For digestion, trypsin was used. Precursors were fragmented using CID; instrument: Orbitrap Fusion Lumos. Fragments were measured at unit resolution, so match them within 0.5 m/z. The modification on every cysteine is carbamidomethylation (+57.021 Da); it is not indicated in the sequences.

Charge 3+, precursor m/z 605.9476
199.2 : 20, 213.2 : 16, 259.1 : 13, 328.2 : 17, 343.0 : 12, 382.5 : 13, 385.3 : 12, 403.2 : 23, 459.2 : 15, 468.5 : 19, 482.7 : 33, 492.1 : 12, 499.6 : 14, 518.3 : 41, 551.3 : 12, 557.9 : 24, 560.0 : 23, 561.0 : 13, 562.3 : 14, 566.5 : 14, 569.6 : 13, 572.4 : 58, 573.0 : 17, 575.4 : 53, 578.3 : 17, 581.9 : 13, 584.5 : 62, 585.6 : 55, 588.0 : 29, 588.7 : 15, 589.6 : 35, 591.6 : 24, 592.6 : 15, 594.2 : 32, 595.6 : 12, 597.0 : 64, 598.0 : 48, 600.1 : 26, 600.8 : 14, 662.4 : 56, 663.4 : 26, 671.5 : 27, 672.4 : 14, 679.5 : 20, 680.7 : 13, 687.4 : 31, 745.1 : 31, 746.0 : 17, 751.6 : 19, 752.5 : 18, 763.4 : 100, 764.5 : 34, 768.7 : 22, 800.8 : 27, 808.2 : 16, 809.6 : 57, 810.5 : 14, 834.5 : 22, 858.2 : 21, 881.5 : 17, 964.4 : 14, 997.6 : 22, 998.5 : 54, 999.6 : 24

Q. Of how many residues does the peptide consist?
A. Peptide length = 17 residues.

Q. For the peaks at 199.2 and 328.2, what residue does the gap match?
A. A difference of 129.0 is observed; it matches glutamate (E), residue mass 129.0.

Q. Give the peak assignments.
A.
  403.2 y3
  518.3 y4
  575.4 y5
  662.4 y6
  763.4 y7
  834.5 y8
  468.5 y9(2+)
  562.3 y11(2+)
  671.5 y13(2+)
  745.1 y14(2+)
  809.6 y15(2+)
  858.2 y16(2+)
  572.4 y16(3+)
  199.2 b2
  328.2 b3
  881.5 b8
  492.1 b9(2+)
  385.3 y3-H2O
  482.7 b9-H2O(2+)
  600.1 precursor-H2O(3+)
  663.4 y6+i
  764.5 y7+i

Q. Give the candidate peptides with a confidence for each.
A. {"TPEM[Oxidation]FAGMTATSGDQKK": "90%", "TPEMFAGM[Oxidation]TATSGDQKK": "10%"}
Positional isomers that this scan does not fully resolve.

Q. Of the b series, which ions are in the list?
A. b2, b3, b8 and b9.

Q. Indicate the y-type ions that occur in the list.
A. y3, y4, y5, y6, y7, y8, y9, y11, y13, y14, y15 and y16.

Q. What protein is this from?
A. VWFA domain-containing protein (L860_00785, A0A9X5R3M5), residues 269 to 285; the same sequence is also encoded elsewhere (other genes: 1).

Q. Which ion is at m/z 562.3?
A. The identity of the m/z 562.3 peak is y11(2+): the last 11 residues (GMTATSGDQKK), charge 2+.